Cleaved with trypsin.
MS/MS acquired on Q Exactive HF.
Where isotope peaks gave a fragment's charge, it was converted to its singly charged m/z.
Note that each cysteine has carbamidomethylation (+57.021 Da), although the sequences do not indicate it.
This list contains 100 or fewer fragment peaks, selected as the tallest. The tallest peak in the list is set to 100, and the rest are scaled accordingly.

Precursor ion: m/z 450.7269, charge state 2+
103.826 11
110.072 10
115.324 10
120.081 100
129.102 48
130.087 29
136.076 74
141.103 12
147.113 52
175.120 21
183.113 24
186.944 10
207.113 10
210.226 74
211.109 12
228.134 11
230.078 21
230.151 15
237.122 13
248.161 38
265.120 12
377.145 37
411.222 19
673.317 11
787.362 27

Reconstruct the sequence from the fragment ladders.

Taking the precursor at m/z 450.7269 with its charge of 2+, we get a neutral mass of 899.439 Da.

From a start of water plus a proton (19.018), the y ions read from the C-terminal end:
y1 147.113: +128.095 = K
y2 248.161: +101.048 = T
y3 411.222: +163.061 = Y
y5 673.317: +262.095 = tentatively D + F, or M + M, order unknown
y6 787.362: +114.045 = N
Subtracting the last y ion from MH+: 113.08 = L/I

Result: LN[262.095 Da]YTK, incomplete where a mass is shown. Any L could be I.

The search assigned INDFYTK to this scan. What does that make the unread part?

The gap of 262.095 is DF, calculated 262.095.
Total: 899.439 Da calculated, 899.439 Da from the precursor.

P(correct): 0.99
Peak annotations:
immonium F: 120.081
y1-H2O: 129.102
y1-NH3: 130.087
immonium Y: 136.076
y1: 147.113
b2-NH3: 211.109
b2: 228.134
internal ND: 230.078
y2-H2O: 230.151
internal YT-CO: 237.122
y2: 248.161
internal YT: 265.120
internal NDF: 377.145
y3: 411.222
y5: 673.317
y6: 787.362